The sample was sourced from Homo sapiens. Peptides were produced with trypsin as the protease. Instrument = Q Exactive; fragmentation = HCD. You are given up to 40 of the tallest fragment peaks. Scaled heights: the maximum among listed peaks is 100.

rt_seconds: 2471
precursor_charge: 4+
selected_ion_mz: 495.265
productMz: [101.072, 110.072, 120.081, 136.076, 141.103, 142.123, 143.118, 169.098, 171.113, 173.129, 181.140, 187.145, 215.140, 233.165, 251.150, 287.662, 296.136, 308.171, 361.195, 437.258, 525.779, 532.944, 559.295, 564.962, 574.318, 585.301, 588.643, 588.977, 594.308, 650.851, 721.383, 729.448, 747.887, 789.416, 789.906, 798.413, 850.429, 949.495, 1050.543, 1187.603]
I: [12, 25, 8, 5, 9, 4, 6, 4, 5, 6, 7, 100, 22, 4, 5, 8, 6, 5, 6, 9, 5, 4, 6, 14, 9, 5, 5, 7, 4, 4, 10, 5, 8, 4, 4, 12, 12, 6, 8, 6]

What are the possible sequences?
TIAPTGHLHTVEFHQQR(+6) 99%

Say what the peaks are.
181.140 -> y1, 437.258 -> y3, 574.318 -> y4, 287.662 -> y4++, 721.383 -> y5, 361.195 -> y5++, 850.429 -> y6, 949.495 -> y7, 1050.543 -> y8, 525.779 -> y8++, 1187.603 -> y9, 594.308 -> y9++, 650.851 -> y10++, 747.887 -> y12++, 798.413 -> y13++, 564.962 -> y14+++, 588.643 -> y15+++, 215.140 -> b2, 585.301 -> y9-H2O++, 789.416 -> y13-H2O++, 789.906 -> y13-NH3++, 187.145 -> a2, 141.103 -> internal AP-CO, 169.098 -> internal AP, 251.150 -> internal HL, 296.136 -> internal TGH, 308.171 -> internal GHL, 101.072 -> immonium Q, 110.072 -> immonium H, 120.081 -> immonium F, 588.977 -> y15+++ iso1

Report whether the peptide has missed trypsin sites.
Zero.

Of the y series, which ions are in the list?
y1, y3, y4, y5, y6, y7, y8, y9, y10, y12, y13, y14 and y15.

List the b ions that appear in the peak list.
b2.